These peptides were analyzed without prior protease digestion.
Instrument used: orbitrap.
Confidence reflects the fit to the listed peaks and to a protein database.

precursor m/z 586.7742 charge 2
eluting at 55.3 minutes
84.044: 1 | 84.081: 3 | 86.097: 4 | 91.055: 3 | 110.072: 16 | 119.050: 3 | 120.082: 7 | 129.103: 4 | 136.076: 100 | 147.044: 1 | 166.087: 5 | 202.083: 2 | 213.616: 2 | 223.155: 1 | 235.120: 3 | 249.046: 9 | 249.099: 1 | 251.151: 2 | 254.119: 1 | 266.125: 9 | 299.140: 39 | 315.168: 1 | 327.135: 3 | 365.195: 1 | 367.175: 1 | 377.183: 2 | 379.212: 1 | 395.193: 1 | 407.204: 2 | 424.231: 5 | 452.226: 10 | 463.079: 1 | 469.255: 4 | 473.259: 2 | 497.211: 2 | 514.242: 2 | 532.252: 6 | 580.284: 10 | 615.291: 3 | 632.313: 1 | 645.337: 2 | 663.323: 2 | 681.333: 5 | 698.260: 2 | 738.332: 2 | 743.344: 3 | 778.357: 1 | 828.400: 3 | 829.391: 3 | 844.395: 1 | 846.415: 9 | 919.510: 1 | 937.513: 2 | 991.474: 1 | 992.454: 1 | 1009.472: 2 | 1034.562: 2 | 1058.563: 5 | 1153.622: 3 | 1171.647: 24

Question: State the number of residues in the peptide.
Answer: It contains 9 residues.

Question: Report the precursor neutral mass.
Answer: From (m/z − 1.00728) × 2 we get 1171.534 Da.

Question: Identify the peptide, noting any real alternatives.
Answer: YYSNLHQTF, 0.99

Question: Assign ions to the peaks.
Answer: 84.044 Q-NH3 immonium | 86.097 L/I immonium | 110.072 H immonium | 120.082 F immonium | 136.076 Y immonium | 166.087 y1 | 202.083 SN internal | 223.155 LH-CO internal | 251.151 LH internal | 266.125 HQ internal | 299.140 a2 | 315.168 SNL internal | 327.135 b2 | 365.195 NLH internal | 367.175 HQT internal | 377.183 y3-H2O | 379.212 LHQ internal | 395.193 y3 | 452.226 SNLH internal | 514.242 y4-H2O | 532.252 y4 | 645.337 y5 | 778.357 b6 | 828.400 y7-H2O | 829.391 y7-NH3 | 846.415 y7 | 991.474 y8-H2O | 992.454 y8-NH3 | 1009.472 y8

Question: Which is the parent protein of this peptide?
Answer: Histidine protein methyltransferase 1 homolog (METTL18, O95568), residues 301 to 309.

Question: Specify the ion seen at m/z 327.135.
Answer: That peak, m/z 327.135, is b2: the first 2 residues (YY), charge 1+.

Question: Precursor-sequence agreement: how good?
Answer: From the calculated m/z, 586.7722, an error of +3.4 ppm follows.

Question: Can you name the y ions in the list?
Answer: y1, y3, y4, y5, y7 and y8.